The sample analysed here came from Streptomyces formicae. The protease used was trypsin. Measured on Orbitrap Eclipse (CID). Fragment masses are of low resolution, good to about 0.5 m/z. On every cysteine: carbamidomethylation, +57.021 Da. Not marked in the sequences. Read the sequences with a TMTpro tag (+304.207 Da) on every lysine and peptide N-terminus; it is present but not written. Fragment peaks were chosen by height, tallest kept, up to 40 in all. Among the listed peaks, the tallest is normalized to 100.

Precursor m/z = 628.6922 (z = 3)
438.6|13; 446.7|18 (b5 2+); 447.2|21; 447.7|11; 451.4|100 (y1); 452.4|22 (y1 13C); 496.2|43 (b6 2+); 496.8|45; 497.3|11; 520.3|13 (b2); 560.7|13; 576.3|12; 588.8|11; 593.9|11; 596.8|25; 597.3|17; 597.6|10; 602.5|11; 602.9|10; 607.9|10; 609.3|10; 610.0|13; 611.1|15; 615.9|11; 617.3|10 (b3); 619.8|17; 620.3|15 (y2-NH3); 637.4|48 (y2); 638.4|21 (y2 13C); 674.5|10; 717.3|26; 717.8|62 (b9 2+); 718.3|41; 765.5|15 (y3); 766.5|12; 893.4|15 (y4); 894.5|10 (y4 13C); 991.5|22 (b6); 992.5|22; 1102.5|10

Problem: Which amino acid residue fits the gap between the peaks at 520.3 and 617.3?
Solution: The separation is 97.0, consistent with proline (P) at residue mass 97.1.

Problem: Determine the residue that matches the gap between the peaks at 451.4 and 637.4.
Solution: The interval measures 186.0 and matches tryptophan (W), residue mass 186.1.

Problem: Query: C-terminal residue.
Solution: K (lysine).

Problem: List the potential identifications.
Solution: {"SQPQFVQQWK": "near certain, 99%"}

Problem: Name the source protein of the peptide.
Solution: Fatty acid ABC transporter ATP-binding/permease protein (KY5_2523, A0A291Q736), residues 239 to 248.

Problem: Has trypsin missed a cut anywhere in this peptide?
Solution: Missed sites: 0.

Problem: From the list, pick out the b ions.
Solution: b2, b3, b5, b6 and b9.